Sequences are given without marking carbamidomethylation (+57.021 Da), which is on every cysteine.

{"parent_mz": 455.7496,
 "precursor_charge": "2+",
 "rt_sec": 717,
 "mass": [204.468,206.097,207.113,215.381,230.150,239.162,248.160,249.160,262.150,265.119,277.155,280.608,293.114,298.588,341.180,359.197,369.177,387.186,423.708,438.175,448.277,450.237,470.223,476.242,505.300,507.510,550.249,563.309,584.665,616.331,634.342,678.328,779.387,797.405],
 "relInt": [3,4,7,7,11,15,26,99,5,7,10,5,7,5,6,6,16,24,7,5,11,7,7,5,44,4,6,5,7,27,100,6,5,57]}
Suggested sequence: LYEGK[Lactyl]TK (strong, 90%)
Modified residues: lactylation on K5
Theoretical neutral mass: 909.4807 Da
Source protein: Bifunctional phosphoribosylaminoimidazole carboxylase/phosphoribosylaminoimidazole succinocarboxamide synthetase (PAICS, P22234)
Measured neutral mass: 909.485 Da
Residues the ladder does not order: T6-K7
What each peak is: 248.160 -> y2, 448.277 -> y3, 505.300 -> y4, 634.342 -> y5, 797.405 -> y6, 277.155 -> b2, 230.150 -> y2-H2O, 616.331 -> y5-H2O, 779.387 -> y6-H2O, 249.160 -> a2, 265.119 -> internal-YE-CO, 293.114 -> internal-YE, 369.177 -> internal-EGK[Lactyl]-H2O, 387.186 -> internal-EGK[Lactyl], 550.249 -> internal-YEGK[Lactyl]

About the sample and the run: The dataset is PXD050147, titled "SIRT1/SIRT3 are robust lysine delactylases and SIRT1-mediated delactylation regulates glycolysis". The analysed material came from Homo sapiens. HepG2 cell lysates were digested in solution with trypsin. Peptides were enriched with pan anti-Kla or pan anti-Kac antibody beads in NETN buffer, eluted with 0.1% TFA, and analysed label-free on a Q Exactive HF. Experimental condition: strain: HepG2; material: cells; health: hepatoblastoma; genotype: SIRT1 knockout; extract: lysine lactylation peptide enrichment (pan anti-Kla). Enzymatic digestion was performed using trypsin. Instrument used: Q Exactive HF. Fragmentation used: HCD.